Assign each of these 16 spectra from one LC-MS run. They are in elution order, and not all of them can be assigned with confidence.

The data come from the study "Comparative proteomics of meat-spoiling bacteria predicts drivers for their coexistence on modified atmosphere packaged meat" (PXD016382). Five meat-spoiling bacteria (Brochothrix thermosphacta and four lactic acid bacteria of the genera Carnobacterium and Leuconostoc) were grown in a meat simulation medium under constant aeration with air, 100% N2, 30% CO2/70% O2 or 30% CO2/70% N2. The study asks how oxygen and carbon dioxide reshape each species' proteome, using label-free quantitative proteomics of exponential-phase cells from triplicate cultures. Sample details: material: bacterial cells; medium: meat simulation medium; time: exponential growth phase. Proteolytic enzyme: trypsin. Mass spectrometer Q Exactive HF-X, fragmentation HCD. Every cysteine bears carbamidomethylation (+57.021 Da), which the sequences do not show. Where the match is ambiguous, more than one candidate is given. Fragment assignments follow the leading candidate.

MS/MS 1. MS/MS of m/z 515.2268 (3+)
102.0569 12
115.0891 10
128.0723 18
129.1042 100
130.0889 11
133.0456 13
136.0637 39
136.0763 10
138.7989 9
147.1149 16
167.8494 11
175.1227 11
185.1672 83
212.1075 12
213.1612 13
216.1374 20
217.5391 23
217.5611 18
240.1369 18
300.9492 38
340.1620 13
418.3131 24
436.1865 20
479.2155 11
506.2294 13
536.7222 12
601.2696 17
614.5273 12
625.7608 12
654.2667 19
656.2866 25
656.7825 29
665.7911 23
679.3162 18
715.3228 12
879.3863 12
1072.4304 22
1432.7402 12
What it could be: no reliable match

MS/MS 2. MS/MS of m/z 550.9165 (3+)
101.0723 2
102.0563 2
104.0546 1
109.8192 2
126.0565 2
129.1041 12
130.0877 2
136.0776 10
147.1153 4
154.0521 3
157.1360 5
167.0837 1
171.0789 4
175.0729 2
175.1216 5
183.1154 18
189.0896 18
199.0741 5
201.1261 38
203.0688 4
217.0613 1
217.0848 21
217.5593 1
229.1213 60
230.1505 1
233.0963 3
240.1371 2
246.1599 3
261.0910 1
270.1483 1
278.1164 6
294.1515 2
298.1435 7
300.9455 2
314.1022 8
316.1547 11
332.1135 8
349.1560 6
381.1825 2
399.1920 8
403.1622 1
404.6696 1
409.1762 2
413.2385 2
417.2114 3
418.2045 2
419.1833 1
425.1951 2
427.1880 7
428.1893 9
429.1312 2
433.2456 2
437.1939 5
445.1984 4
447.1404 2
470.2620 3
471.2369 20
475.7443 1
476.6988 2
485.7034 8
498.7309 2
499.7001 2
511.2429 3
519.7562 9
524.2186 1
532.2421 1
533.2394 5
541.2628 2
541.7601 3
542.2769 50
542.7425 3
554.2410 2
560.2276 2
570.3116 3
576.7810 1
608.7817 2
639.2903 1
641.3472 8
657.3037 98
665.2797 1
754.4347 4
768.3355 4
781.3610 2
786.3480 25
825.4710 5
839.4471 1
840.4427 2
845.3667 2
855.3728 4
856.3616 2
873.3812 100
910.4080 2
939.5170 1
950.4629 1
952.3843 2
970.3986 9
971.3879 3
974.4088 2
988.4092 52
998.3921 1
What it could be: no peptide assigned

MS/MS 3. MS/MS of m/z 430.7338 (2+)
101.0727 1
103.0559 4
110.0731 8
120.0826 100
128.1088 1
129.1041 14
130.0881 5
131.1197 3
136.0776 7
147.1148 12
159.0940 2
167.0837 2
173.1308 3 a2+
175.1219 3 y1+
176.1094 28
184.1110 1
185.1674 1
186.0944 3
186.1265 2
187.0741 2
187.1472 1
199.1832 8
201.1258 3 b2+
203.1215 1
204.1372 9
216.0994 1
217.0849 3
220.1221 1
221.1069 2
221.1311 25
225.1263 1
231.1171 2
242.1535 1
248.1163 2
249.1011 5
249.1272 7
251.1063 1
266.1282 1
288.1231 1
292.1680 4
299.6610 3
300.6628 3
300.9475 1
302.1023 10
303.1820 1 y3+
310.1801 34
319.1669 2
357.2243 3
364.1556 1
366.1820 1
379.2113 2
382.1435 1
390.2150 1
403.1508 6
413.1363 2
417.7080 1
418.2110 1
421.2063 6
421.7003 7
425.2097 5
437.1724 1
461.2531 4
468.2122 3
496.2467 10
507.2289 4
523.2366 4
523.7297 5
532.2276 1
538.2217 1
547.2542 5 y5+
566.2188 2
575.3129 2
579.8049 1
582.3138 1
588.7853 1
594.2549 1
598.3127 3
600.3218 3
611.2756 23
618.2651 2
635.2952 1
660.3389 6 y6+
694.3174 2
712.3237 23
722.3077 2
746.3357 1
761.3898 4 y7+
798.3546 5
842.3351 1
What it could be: {"VTIDEGAR": "moderate, 70%"}
Probably mixed in: FTDADYK (2+), giving y1+ 147.1148, b2+ 249.1272, y2+ 310.1801, b3+ 364.1556, y3+ 425.2097, y4+ 496.2467, y5+ 611.2756, y6+ 712.3237

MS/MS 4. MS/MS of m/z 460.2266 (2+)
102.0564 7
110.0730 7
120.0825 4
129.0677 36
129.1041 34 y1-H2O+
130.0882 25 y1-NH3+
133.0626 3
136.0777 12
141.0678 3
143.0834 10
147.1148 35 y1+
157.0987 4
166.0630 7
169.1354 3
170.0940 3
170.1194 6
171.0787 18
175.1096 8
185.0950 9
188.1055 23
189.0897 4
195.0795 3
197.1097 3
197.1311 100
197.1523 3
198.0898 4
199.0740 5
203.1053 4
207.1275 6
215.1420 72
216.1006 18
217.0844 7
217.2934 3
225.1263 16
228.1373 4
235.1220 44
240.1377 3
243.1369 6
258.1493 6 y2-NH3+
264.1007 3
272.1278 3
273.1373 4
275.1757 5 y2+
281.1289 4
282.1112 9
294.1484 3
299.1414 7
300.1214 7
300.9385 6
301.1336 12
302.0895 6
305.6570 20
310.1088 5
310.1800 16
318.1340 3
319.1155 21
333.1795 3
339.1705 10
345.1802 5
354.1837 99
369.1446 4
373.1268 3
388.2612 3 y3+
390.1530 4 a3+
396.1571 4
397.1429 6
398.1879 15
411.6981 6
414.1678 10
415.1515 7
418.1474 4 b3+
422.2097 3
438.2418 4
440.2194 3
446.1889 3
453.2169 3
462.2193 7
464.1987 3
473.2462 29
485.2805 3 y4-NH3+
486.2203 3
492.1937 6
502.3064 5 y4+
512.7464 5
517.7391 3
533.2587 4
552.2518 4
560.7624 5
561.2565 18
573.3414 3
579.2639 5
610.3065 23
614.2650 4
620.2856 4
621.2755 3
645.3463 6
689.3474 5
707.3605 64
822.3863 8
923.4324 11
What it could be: {"[+42.0106]-M[+15.9949]NNNIQK": "low, 50%"}
Probably mixed in: EINTTDPHYYK (3+), giving b2+ 243.1369, y2+ 310.1800, y3+ 473.2462, y4+ 610.3065, y5+ 707.3605, y6+ 822.3863

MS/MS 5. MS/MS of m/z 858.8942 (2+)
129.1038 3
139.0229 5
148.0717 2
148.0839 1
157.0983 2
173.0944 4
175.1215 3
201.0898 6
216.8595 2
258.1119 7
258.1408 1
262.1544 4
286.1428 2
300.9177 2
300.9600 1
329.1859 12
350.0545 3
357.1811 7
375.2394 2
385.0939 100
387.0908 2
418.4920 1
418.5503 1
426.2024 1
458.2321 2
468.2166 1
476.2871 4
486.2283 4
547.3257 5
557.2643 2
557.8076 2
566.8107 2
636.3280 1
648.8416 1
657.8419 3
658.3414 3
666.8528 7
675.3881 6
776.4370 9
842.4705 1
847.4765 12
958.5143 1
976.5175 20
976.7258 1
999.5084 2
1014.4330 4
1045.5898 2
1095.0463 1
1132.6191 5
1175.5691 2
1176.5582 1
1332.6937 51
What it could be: not identified

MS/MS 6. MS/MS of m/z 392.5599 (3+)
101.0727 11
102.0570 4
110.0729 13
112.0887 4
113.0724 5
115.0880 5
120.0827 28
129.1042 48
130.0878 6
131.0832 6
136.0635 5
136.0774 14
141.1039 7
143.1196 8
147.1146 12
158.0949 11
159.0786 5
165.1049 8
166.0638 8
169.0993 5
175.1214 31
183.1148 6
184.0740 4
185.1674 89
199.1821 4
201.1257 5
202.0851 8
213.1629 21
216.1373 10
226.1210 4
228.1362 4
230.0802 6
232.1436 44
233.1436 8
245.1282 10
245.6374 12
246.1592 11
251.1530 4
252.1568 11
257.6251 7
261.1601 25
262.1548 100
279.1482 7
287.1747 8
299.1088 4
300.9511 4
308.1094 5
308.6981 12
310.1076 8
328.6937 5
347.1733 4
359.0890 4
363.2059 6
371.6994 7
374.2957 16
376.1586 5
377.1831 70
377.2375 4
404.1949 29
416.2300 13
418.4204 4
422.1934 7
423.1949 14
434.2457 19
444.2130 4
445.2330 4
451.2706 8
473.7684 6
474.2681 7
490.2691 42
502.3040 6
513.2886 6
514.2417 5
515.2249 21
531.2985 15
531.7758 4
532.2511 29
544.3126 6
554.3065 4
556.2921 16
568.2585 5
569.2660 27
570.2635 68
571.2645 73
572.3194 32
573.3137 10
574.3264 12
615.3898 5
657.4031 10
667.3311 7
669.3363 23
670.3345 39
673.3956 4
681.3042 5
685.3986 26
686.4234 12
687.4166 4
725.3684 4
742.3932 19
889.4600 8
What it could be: unassigned

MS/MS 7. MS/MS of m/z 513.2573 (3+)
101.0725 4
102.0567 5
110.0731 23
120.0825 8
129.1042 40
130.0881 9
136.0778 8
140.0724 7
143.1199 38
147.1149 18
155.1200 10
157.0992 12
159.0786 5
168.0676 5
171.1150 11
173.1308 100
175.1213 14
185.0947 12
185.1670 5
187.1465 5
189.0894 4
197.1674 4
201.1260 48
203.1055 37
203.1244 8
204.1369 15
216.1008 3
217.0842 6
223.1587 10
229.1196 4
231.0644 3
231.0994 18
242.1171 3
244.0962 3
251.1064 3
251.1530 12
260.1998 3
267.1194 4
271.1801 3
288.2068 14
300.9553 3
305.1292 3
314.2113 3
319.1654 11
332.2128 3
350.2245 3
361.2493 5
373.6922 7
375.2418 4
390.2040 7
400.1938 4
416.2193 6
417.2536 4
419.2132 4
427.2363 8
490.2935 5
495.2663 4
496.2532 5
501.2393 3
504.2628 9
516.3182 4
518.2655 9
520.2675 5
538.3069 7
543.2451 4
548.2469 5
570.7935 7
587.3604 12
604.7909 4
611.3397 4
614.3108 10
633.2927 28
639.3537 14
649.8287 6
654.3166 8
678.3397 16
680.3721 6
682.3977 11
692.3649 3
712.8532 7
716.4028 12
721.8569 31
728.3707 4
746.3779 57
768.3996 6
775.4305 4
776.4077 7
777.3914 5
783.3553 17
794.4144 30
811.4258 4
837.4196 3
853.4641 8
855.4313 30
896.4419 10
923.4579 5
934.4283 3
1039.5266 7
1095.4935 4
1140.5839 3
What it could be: none found

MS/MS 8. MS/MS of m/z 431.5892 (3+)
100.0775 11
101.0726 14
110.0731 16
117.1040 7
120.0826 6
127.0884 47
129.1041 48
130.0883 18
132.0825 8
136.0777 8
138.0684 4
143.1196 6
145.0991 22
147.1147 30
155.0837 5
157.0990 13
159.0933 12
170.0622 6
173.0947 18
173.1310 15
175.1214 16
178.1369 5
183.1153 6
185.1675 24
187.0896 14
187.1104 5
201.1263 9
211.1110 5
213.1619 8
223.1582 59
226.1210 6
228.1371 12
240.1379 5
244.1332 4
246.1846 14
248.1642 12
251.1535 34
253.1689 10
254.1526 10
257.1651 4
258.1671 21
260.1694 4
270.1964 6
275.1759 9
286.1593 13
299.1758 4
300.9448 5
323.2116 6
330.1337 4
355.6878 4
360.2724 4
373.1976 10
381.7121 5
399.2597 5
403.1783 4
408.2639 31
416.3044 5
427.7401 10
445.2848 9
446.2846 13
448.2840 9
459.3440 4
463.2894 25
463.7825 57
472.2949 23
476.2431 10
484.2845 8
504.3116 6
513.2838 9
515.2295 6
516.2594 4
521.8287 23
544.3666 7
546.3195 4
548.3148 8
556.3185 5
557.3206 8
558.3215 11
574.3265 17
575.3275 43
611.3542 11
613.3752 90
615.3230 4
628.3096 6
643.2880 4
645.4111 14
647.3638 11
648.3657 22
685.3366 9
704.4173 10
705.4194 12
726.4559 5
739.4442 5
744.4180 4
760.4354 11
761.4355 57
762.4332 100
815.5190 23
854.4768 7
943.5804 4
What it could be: not identified

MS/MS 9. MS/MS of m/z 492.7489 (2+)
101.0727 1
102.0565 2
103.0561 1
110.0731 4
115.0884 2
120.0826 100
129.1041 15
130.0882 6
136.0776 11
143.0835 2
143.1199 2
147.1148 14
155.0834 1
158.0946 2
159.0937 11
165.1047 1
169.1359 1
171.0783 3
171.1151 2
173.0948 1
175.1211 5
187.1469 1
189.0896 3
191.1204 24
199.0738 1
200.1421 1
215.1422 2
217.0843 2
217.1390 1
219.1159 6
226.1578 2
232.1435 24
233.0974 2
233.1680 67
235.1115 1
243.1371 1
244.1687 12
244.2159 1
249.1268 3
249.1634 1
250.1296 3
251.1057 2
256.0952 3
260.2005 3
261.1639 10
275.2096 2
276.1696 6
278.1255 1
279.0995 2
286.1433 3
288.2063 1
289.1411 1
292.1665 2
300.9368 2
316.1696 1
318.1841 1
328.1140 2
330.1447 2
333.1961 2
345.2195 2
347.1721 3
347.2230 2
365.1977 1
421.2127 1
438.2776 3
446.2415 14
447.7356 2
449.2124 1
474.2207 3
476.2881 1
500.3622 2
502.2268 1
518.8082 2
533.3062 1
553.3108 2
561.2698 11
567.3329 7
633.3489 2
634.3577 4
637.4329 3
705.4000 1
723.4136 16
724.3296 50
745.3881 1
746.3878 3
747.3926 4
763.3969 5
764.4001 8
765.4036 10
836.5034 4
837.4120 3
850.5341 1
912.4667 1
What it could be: unidentified

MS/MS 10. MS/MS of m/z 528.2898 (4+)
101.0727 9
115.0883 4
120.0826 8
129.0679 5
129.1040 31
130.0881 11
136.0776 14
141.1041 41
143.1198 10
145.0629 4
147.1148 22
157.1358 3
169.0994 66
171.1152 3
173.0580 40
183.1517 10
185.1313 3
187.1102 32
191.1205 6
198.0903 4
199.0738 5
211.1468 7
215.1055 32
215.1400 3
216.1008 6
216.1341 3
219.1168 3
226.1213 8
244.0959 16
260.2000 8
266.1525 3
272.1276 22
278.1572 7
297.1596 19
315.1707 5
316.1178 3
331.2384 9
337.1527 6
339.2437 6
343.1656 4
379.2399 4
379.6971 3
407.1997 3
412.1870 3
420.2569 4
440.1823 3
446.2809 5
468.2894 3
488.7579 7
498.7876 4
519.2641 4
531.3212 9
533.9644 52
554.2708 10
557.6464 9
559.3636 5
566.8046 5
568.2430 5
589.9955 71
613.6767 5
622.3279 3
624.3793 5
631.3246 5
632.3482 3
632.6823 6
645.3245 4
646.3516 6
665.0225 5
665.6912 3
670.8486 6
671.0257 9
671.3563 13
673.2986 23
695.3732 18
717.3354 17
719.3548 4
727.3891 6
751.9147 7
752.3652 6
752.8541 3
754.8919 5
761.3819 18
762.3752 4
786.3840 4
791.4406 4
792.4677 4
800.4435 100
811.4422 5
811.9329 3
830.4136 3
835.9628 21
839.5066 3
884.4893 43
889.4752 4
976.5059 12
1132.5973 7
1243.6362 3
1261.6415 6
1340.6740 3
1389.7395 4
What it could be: unidentified

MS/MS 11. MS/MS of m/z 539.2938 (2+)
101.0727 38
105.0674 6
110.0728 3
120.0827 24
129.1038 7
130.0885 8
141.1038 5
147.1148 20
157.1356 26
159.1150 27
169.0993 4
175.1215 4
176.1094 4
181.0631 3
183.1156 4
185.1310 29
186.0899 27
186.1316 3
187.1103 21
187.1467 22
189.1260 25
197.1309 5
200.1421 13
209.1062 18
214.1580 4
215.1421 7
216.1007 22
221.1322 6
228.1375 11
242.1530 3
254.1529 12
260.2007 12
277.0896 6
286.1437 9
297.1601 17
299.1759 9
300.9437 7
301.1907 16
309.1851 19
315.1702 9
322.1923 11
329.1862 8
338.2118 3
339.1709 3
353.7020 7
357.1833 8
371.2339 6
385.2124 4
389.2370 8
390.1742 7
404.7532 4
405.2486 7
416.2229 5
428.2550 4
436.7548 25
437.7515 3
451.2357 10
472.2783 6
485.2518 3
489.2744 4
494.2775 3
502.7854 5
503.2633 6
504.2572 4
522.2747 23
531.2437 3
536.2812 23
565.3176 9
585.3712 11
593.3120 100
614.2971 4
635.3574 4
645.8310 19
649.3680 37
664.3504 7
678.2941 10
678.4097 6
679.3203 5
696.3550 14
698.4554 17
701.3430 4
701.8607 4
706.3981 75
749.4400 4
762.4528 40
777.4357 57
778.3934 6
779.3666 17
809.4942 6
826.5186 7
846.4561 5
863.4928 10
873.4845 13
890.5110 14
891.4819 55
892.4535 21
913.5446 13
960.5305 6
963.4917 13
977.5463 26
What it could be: not identified

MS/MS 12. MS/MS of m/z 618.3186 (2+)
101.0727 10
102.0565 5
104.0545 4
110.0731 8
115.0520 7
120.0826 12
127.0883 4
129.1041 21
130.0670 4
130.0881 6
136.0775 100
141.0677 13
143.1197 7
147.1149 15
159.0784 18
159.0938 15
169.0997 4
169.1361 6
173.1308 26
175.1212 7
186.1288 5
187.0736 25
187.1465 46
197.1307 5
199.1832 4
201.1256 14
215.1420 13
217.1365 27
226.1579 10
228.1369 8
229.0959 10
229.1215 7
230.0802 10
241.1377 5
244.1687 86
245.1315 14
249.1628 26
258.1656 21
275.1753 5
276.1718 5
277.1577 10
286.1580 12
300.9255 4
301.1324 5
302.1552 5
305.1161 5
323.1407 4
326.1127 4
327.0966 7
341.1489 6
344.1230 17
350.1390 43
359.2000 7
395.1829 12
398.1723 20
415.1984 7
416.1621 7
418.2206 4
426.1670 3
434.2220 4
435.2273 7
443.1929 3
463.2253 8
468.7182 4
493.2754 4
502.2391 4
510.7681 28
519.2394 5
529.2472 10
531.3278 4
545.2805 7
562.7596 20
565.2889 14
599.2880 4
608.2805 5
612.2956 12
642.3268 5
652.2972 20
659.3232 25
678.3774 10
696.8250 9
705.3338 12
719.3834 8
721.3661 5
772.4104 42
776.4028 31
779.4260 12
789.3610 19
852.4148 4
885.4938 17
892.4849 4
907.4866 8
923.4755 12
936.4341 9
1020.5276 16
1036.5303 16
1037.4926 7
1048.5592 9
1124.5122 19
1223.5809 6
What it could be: unknown

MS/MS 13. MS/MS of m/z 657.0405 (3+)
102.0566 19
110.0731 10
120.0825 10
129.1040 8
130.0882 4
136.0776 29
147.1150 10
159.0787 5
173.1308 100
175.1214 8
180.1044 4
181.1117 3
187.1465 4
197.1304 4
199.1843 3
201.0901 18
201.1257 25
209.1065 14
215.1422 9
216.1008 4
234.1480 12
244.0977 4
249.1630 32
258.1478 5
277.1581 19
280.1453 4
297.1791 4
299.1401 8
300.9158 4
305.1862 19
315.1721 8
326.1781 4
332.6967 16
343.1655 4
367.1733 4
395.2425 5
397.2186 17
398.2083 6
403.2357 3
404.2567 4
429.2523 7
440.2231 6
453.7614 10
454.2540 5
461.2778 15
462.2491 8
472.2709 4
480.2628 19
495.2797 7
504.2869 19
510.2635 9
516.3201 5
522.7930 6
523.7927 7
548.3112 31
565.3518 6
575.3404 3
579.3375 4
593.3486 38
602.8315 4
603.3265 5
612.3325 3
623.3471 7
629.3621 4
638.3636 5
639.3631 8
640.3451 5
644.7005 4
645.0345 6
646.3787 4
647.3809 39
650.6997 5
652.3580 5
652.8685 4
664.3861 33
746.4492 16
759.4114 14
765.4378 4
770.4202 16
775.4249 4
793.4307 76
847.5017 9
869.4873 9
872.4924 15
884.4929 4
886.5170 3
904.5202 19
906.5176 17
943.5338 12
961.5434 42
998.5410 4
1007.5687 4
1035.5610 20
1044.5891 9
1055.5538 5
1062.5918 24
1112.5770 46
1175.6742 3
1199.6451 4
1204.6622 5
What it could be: unidentified

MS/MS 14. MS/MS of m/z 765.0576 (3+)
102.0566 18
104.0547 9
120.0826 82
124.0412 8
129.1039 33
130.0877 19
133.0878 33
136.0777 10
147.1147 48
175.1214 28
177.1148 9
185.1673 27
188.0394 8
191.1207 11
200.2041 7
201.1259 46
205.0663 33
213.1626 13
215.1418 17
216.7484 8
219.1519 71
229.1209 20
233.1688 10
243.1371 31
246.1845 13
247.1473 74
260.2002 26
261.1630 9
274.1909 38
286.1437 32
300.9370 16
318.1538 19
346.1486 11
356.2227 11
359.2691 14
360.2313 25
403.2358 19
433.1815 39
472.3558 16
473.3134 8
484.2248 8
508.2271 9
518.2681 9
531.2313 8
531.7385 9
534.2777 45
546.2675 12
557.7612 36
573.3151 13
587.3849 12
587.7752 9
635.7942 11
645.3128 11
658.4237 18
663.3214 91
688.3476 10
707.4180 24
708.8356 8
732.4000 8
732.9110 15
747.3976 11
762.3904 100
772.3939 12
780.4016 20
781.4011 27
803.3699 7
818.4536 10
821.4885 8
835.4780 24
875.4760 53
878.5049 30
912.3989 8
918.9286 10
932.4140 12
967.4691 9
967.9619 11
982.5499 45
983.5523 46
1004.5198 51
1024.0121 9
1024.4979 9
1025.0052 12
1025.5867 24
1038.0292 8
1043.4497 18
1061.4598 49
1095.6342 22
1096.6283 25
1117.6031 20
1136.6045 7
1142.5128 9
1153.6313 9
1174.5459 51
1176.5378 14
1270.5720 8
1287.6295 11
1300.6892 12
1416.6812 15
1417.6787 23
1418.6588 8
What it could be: not identified

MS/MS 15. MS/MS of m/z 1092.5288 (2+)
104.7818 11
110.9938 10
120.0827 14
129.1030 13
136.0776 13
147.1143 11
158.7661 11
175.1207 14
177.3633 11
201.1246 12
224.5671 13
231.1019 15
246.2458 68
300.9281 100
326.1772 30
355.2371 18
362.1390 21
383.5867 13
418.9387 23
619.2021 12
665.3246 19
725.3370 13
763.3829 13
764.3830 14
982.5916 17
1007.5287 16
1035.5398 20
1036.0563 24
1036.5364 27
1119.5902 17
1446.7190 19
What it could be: none found

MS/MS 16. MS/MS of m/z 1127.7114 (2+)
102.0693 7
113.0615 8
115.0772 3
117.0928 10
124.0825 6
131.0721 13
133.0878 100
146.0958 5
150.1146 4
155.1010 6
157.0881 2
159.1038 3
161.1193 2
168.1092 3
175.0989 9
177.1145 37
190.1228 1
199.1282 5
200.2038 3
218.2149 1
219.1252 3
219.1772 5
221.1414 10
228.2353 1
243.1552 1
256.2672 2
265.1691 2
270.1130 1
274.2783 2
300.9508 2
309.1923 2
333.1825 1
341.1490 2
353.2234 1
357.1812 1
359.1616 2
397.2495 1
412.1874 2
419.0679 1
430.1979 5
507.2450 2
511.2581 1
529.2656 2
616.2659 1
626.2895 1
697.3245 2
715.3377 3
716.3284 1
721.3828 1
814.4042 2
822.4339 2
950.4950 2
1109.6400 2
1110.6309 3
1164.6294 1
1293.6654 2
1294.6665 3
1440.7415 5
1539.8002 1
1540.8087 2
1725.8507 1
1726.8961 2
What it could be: unidentified